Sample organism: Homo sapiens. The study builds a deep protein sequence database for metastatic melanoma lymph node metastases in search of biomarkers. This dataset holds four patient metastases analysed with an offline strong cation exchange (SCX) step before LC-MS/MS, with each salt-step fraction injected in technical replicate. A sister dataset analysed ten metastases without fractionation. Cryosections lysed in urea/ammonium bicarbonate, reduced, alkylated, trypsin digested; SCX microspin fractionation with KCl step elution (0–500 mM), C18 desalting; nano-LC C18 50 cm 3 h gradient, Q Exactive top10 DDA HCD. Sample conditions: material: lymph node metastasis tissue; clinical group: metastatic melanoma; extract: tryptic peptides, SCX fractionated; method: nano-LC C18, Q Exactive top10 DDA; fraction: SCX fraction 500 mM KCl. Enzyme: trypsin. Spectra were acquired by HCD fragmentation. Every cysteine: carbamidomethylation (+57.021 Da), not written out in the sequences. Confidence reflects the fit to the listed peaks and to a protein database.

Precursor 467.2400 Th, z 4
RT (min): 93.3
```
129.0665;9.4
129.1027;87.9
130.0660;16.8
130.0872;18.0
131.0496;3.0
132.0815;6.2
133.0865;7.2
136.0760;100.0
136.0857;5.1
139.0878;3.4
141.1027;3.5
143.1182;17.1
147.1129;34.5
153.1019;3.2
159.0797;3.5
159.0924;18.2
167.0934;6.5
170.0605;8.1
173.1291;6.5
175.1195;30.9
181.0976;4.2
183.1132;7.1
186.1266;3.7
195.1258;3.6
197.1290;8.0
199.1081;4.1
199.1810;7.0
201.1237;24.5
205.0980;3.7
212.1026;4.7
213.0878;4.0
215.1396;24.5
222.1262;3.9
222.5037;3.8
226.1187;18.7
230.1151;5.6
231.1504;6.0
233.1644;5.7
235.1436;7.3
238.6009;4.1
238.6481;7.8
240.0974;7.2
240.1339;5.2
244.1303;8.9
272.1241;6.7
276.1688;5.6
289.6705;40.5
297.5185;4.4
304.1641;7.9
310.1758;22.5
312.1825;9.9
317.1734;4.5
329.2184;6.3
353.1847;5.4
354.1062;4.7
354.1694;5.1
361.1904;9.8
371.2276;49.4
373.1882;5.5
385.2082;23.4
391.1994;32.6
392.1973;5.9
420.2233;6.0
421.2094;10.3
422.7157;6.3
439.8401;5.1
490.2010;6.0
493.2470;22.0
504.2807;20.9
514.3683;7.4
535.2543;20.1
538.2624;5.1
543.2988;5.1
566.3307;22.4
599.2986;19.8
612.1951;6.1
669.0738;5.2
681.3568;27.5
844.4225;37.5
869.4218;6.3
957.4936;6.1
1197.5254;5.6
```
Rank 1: FKDIFQEIYDKQYK isolated at M+1 (0.65) or FKDIFQ(deam)EIYDKQYK (0.25)
The extra dalton could be deamidation or an isotope peak.
Source protein: Isocitrate dehydrogenase [NADP] cytoplasmic (IDH1, O75874)
Protein positions: 223-236
Organism: Homo sapiens
Neutral mass: 1864.931 Da (M+1 peak)
Explained peaks for the leading candidate: 136.08 (immonium Y), 129.10 (y1-H2O), 844.42 (y6), 147.11 (y1), 391.20 (b3), 681.36 (y5), 310.18 (y2), 566.33 (y4), 504.28 (b4), 535.25 (internal YDKQ), 599.30 (y9-NH3^2), 130.09 (y1-NH3), 421.21 (y3-NH3), 244.13 (b4-NH3^2), 422.72 (y6^2), 957.49 (y7), 420.22 (y3-H2O), 276.17 (b2), 373.19 (b3-H2O), 317.17 (b5-H2O^2)